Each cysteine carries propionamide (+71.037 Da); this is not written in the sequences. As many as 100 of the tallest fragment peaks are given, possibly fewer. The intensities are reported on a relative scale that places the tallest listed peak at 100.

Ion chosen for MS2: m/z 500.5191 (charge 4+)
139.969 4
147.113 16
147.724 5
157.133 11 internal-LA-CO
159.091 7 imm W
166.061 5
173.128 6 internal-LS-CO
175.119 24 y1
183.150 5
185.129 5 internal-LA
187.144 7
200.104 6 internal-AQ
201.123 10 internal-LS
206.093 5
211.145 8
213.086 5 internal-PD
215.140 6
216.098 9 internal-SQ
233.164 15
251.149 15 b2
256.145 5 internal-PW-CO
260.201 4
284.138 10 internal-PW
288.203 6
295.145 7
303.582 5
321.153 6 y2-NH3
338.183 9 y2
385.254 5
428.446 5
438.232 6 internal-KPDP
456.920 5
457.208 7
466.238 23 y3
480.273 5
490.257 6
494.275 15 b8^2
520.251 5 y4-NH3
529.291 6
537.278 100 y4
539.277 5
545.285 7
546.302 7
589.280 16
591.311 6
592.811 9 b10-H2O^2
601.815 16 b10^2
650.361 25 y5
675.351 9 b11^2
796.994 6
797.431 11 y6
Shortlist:
1) IHKPDPWLSQFLAQYR [99%]
Calculated monoisotopic mass: 1998.0476 Da
Mass error: -0.1 ppm
Matched intensity: 66%
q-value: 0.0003
From protein: Peroxisomal bifunctional enzyme (EHHADH, A0AAA9SND8)
Residues the ladder does not order: I1-H2, K3-L8, S9-Q10

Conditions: Sample species: Bos taurus. Enzyme used for proteolysis: trypsin. The peptides were measured on Q Exactive HF.